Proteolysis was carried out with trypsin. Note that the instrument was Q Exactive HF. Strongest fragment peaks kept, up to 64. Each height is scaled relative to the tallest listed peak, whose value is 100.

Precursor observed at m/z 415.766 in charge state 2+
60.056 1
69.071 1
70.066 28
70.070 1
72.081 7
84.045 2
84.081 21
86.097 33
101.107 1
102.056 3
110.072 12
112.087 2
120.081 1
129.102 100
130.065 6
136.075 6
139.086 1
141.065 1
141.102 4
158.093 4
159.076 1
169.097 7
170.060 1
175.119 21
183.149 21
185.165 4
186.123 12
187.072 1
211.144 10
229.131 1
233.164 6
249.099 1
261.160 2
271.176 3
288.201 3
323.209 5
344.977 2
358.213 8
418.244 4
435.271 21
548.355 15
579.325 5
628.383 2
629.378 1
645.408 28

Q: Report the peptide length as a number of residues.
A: 7 residues.

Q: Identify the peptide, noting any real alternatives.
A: GKPIFIR
Confidence: very high, 98%
Also possible: -

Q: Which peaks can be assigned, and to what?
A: 70.066 imm. P, 84.081 imm. K-NH3, 86.097 imm. L/I, 101.107 imm. K, 112.087 imm. R-NH3, 120.081 imm. F, 158.093 y1-NH3, 169.097 b2-NH3, 175.119 y1, 183.149 internal PI-CO, 186.123 b2, 211.144 internal PI, 233.164 internal IF-CO, 261.160 internal IF, 271.176 y2-NH3, 288.201 y2, 323.209 y5 2+, 358.213 internal PIF, 418.244 y3-NH3, 435.271 y3, 548.355 y4, 628.383 y5-NH3, 645.408 y5